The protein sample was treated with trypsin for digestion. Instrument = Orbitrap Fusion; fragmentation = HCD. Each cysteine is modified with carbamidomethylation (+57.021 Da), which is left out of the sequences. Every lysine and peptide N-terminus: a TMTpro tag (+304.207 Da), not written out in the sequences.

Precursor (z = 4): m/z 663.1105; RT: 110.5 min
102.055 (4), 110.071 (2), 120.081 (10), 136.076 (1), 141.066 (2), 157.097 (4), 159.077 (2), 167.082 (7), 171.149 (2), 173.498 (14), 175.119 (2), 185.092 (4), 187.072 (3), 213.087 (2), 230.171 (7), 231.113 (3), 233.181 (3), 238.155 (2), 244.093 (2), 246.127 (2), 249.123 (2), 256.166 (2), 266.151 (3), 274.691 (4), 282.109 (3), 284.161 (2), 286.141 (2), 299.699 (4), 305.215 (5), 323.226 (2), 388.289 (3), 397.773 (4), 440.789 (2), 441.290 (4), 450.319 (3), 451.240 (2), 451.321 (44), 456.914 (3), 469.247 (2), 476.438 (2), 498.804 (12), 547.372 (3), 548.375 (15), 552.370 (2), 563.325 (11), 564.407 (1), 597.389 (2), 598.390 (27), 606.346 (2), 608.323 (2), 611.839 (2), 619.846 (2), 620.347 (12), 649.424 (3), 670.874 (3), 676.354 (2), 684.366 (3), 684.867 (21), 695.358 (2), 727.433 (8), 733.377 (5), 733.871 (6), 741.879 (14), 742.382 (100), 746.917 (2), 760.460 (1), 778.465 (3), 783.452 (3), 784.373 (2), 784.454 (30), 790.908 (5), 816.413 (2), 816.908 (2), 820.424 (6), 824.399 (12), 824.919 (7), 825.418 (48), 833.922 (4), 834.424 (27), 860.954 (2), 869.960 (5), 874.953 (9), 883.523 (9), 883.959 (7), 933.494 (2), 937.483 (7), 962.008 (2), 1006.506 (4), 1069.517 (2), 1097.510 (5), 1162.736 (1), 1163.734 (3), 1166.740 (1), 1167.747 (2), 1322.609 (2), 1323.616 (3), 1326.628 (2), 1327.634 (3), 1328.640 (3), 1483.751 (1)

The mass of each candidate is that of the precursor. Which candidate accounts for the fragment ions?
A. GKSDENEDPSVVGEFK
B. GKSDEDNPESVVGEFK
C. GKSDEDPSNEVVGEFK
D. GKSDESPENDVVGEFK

Option A, GKSDENEDPSVVGEFK. Matching b and y ions: 19 for A, 15 for B, 14 for C and 14 for D.

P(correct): 99%
Peaks accounted for: 451.321: y1, 598.390: y2, 299.699: y2 2+, 727.433: y3, 784.454: y4, 883.523: y5, 397.773: b2 2+, 441.290: b3 2+, 498.804: b4 2+, 563.325: b5 2+, 620.347: b6 2+, 684.867: b7 2+, 1483.751: b8, 742.382: b8 2+, 790.908: b9 2+, 834.424: b10 2+, 883.959: b11 2+, 933.494: b12 2+, 962.008: b13 2+, 611.839: b6-NH3 2+, 676.354: b7-NH3 2+, 733.377: b8-H2O 2+, 733.871: b8-NH3 2+, 825.418: b10-H2O 2+, 874.953: b11-H2O 2+, 157.097: internal VG, 159.077: internal GE-CO, 167.082: internal PS-H2O, 185.092: internal PS, 187.072: internal GE, 213.087: internal DP, 244.093: internal EN, 256.166: internal VVG, 266.151: internal PSV-H2O, 284.161: internal PSV, 286.141: internal VGE, 102.055: imm(E), 120.081: imm(F), 305.215: intact tag
Looks chimeric with: SSESELCIETPK/3 at m/z 663.36, with 548.375: y2, 608.323: b3, 649.424: y3, 695.358: b4, 778.465: y4, 824.399: b5, 937.483: b6, 1097.510: b7